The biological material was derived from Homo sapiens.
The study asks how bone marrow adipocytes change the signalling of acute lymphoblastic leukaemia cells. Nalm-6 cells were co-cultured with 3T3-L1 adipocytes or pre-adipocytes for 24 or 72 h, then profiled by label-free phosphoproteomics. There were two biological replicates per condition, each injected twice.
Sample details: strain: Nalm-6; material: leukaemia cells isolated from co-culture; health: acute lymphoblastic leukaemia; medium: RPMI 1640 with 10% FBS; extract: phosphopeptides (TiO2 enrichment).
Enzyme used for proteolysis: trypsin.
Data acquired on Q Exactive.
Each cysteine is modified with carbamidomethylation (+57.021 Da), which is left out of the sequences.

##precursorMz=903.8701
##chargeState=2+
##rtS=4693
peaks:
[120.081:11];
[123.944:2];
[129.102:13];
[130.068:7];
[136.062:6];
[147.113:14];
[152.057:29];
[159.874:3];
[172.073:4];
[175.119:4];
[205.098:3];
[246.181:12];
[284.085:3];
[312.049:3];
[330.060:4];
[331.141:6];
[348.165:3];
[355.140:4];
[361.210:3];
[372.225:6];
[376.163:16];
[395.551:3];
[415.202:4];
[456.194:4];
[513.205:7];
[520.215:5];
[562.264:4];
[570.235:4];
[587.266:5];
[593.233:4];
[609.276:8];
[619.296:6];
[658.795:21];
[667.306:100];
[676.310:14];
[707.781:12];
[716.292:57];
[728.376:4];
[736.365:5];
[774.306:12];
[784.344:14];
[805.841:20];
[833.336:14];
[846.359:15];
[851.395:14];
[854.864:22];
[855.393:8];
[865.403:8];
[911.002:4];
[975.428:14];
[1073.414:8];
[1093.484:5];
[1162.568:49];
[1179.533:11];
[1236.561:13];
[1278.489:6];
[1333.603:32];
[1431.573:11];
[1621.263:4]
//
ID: FGGNPGGFGNQGGFGNS(+79.97)R
P(correct): 0.99
Modified residues: phosphorylation on S17; Calculated mass: 1805.7271 Da; Precursor mass error: -0.8 ppm; Protein match: TAR DNA-binding protein 43 (TARDBP, Q13148); Observed mass: 1805.726 Da; Stretches of unproven order: F1-G2, G3-N4, P5-G7, G9-Q11, G12-S17
Identified fragments: y14-98^2 667.31, y14^2 716.29, y14-98 1333.60, b4 376.16, y7-98 676.31, y10-98 975.43, y13-98 1236.56, y7 774.31, y14-17^2 707.78, Imm-F 120.08, y12-98 1179.53, y14 1431.57, y10 1073.41, b6-17 513.21, y6-98 619.30, b7 587.27, internal GN 172.07, y5-98 562.26, b5-17 456.19, y1 175.12, b7-17 570.24, y4-98 415.20, a4 348.17, b2 205.10